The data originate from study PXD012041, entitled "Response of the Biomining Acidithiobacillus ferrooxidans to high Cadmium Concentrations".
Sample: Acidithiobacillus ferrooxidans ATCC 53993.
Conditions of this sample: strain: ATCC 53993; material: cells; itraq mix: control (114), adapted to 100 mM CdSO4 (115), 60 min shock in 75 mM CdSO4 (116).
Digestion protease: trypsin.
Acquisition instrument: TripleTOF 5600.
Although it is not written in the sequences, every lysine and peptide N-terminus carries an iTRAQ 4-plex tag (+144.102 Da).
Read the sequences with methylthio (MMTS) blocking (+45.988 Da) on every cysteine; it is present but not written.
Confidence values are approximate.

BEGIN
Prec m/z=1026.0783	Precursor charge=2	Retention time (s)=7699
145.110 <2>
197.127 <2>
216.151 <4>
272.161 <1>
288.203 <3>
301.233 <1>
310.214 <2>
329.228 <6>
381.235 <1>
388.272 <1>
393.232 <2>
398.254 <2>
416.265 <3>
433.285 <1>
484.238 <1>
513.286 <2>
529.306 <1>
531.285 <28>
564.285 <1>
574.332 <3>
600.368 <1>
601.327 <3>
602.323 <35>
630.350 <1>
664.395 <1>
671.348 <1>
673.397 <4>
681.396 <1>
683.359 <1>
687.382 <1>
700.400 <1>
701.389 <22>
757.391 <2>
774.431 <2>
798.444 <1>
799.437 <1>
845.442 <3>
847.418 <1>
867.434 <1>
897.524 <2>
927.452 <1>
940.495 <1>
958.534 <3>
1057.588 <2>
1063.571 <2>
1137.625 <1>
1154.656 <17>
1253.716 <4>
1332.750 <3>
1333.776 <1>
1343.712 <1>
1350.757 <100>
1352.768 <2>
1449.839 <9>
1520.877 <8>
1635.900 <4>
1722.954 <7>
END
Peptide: AISDAVPVPVIASGGVGEIR
Estimated confidence: 99%
Modified residues: only the fixed ones; Molecular formula: C88[13C]3H155N24[15N]O28; Calculated monoisotopic mass: 2050.1544 Da; Error: -6.0 ppm; Backbone bonds with an ion: 13 of 19; Source protein: Imidazole glycerol phosphate synthase subunit HisF (hisF, B5EQF2); Protein's organism: Acidithiobacillus ferrooxidans
Peak assignments: cleaved tag (145.110), internal VP (197.127), internal IAS (272.161), y2 (288.203), a2 (301.233), b2 (329.228), a3 (388.272), b3-18 (398.254), b3 (416.265), b4-18 (513.286), y11(2+) (529.306), b4 (531.285), a5 (574.332), b5 (602.323), y6 (630.350), a6 (673.397), y7 (687.382), b6 (701.389), y8-17 (757.391), b7 (798.444), y9 (845.442), b8 (897.524), y10 (958.534), y11 (1057.588), y12-17 (1137.625), y12 (1154.656), y13 (1253.716), y14-18 (1332.750), y14 (1350.757), y15 (1449.839), y16 (1520.877), y17 (1635.900), y18 (1722.954)